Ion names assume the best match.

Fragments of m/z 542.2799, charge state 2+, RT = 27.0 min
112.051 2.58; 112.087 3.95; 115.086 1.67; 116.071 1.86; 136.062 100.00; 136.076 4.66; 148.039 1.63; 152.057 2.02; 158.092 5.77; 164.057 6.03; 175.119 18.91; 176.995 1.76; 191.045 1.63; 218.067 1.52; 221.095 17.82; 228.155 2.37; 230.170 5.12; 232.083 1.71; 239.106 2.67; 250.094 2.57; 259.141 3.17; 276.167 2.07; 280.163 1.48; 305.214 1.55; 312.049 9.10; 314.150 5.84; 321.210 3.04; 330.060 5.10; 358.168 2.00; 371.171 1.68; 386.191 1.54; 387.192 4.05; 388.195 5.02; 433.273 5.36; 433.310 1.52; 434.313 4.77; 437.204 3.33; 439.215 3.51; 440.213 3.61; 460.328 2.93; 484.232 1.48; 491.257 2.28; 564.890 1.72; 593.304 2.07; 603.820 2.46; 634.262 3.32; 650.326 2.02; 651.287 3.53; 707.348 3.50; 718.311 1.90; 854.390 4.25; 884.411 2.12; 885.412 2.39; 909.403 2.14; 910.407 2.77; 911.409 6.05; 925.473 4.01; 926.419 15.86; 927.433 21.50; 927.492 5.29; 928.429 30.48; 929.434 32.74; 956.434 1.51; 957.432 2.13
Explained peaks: 175.119 is y1 +R | 276.167 is y2 +T | 491.257 is y5 +GGT | 651.287 is y6 +C[+57.0215] | 433.273 is b1 +[+304.2071]-Q | 593.304 is b2 +C[+57.0215] | 650.326 is b3 +G | 707.348 is b4 +G | 158.092 is y1-NH3 | 259.141 is y2-NH3 | 634.262 is y6-NH3 | 112.087 is immonium R-NH3 | 305.214 is whole tag
Match: [+304.2071]-QC[+57.0215]GGTTR (very likely, 90%)
PTMs: a TMTpro tag on the N-terminus and carbamidomethylation on C2
Molecular formula: C36[13C]7H75N13[15N]2O15S
Monoisotopic mass: 1082.5463 Da
Mass error: -1.0 ppm
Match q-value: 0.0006

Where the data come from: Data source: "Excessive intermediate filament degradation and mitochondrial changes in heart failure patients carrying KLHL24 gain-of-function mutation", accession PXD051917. This sample is of Homo sapiens origin. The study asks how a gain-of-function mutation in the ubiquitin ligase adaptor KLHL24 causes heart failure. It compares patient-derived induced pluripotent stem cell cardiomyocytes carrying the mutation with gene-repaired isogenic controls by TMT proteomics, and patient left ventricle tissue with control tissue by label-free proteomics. The sample was digested using trypsin. The measurements used Orbitrap Exploris 480 as the mass spectrometer and HCD for fragmentation.